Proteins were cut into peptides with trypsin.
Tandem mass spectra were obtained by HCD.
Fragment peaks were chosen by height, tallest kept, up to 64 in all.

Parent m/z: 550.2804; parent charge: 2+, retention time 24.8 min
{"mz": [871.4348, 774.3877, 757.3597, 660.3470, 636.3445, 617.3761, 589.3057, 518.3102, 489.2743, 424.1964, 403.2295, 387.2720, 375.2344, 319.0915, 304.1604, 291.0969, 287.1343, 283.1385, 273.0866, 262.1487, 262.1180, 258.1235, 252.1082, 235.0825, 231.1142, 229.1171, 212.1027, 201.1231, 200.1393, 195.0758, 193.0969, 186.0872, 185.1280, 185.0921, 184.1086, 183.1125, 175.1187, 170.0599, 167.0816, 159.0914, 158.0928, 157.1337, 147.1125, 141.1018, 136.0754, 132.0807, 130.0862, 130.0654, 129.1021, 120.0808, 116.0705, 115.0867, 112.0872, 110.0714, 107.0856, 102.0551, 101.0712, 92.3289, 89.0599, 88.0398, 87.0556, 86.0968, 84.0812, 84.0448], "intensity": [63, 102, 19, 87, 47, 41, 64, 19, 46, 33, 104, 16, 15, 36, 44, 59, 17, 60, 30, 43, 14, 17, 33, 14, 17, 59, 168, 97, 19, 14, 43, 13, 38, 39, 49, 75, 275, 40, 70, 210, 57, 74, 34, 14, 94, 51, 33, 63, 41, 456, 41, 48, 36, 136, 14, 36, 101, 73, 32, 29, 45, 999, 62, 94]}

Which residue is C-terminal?
Arginine, i.e. R.

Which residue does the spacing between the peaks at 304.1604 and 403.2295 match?
The spacing of 99.0691 matches valine (V), whose residue mass is 99.0684.

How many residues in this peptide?
9 residues long.

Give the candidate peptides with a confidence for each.
IDPNAWVER
Conf.: almost certain

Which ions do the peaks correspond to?
175.1187 -> y1 | 304.1604 -> y2 | 403.2295 -> y3 | 589.3057 -> y4 | 660.3470 -> y5 | 774.3877 -> y6 | 871.4348 -> y7 | 229.1171 -> b2 | 158.0928 -> y1-NH3 | 287.1343 -> y2-NH3 | 757.3597 -> y6-NH3 | 201.1231 -> a2 | 184.1086 -> int PN-CO | 186.0872 -> int NA | 212.1027 -> int PN | 258.1235 -> int AW | 283.1385 -> int PNA | 84.0448 -> immonium E-H2O | 86.0968 -> immonium L/I | 87.0556 -> immonium N | 88.0398 -> immonium D | 102.0551 -> immonium E | 112.0872 -> immonium R-NH3 | 159.0914 -> immonium W

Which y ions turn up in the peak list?
y1, y2, y3, y4, y5, y6 and y7.

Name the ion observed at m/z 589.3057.
m/z 589.3057 is assigned as y4, that is, the last 4 residues (WVER), charge 1+.

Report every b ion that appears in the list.
b2.

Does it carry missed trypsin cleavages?
None.